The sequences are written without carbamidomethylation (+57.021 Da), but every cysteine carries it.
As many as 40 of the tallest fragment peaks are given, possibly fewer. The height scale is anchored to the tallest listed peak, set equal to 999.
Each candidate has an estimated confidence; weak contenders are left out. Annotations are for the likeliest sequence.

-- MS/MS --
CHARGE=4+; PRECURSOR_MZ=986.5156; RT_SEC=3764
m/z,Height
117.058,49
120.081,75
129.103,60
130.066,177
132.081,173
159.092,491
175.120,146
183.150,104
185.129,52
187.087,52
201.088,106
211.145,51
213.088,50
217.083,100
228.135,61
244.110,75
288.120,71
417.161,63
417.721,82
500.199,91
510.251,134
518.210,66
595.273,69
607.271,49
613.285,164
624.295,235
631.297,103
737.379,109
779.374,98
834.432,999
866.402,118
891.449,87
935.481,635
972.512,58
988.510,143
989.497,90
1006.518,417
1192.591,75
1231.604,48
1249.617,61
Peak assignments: 120.081 F immonium | 159.092 W immonium | 175.120 y(1)+ | 183.150 LP-CO internal | 185.129 AL internal | 201.088 AE internal | 211.145 LP internal | 217.083 b(2)+ | 228.135 IN internal | 244.110 GW internal | 288.120 b(3)+ | 417.161 b(4)+ | 417.721 y(7)++ | 500.199 b(5)-H2O+ | 510.251 y(4)+ | 518.210 b(5)+ | 607.271 y(5)-NH3+ | 613.285 b(6)-H2O+ | 624.295 y(5)+ | 631.297 b(6)+ | 737.379 y(6)+ | 834.432 y(7)+ | 935.481 y(8)+ | 988.510 y(9)-H2O+ | 989.497 y(9)-NH3+ | 1006.518 y(9)+ | 1192.591 y(10)+ | 1231.604 y(11)-H2O+ | 1249.617 y(11)+
Putative peptide: TDAETLPALKINKVDMQWVQVLAEGWATPLNGFMR - 90%
Modifications: none
Theoretical neutral mass: 3942.0172 Da
From protein: Bifunctional 3'-phosphoadenosine 5'-phosphosulfate synthase 1 (PAPSS1, O43252)
Protein's organism: Homo sapiens
Precursor neutral mass: 3942.033 Da
Stretches of unproven order: T1-D2, P7-E24, G32-M34

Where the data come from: Source organism: Homo sapiens. enzyme=trypsin. Peptides were fragmented with HCD.